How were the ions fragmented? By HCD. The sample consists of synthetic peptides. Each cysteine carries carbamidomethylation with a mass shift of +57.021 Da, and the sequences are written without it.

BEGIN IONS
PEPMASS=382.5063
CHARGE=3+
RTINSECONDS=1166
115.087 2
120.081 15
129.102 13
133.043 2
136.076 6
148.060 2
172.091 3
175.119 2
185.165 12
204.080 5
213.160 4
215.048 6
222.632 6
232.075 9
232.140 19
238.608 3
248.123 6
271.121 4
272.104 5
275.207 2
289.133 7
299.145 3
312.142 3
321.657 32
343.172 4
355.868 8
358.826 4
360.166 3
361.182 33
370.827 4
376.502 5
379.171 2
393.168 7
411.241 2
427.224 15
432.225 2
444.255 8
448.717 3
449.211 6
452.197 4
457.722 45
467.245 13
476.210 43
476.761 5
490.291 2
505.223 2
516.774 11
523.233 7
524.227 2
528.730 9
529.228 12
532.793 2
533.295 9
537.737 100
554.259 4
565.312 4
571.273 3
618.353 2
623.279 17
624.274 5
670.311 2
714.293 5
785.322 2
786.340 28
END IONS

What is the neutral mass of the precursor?
1144.497 Da, obtained as 3 × (m/z − 1.00728).

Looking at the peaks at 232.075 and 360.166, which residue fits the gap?
The spacing of 128.091 matches lysine (K), whose residue mass is 128.095.

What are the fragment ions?
120.081 immonium F | 133.043 immonium C(cam) | 136.076 immonium Y | 172.091 y3-H2O(2+) | 175.119 y1 | 204.080 a2 | 232.075 b2 | 232.140 y2 | 238.608 y4(2+) | 289.133 internal CK | 312.142 y5(2+) | 343.172 y3-H2O | 358.826 y8(3+) | 360.166 b3 | 361.182 y3 | 376.502 prec-H2O(3+) | 393.168 b6(2+) | 448.717 y7-H2O(2+) | 449.211 y7-NH3(2+) | 452.197 internal CKY | 457.722 y7(2+) | 476.210 y4 | 505.223 b4-H2O | 523.233 b4 | 528.730 y8-H2O(2+) | 529.228 y8-NH3(2+) | 537.737 y8(2+) | 554.259 internal KYFD | 623.279 y5 | 785.322 b6 | 786.340 y6

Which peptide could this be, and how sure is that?
ACKYFDEGR
Confidence: 0.99